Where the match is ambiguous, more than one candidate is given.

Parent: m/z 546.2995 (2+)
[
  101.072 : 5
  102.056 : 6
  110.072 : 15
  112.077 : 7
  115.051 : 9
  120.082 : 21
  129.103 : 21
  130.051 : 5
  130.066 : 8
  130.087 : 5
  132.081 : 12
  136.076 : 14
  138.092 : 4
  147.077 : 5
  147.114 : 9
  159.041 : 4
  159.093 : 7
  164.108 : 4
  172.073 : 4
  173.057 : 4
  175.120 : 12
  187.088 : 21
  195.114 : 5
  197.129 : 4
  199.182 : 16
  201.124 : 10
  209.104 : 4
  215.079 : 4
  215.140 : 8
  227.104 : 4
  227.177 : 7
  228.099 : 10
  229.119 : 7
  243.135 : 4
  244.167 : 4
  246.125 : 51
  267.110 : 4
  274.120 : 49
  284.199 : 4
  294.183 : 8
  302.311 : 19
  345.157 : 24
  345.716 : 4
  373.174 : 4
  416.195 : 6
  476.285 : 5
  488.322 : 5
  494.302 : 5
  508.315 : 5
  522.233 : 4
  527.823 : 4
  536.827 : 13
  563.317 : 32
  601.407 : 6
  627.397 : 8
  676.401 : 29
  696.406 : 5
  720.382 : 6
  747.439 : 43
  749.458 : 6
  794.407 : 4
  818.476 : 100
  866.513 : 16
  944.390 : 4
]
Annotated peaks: y8 = 818.476, a2 = 246.125, b2 = 274.120, y7 = 747.439, y5 = 563.317, y6 = 676.401, b3 = 345.157, y1 = 175.120, LS internal = 201.124, LT internal = 215.140, Imm-W = 159.093, b4 = 416.195, y4 = 476.285, LT-H2O internal = 197.129
First choice: SWAALSSLTR [99%]
Elemental formula: C48H78N14O15 | Calculated mass: 1090.5771 Da | Precursor mass error: +6.7 ppm | Bond coverage: 6 of 9 | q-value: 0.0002 | Residues the ladder does not order: S1-W2, S7-T9

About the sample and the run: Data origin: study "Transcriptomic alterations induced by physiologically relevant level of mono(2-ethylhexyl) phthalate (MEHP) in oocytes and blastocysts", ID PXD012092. Sample: Bos taurus. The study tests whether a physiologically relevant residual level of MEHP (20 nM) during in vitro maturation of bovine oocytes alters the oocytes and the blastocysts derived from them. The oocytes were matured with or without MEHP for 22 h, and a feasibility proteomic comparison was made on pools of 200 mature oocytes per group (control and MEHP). Sample details: material: in vitro matured oocytes (pool of 200). Peptides were produced with trypsin as the protease. The peptides were measured on Q Exactive.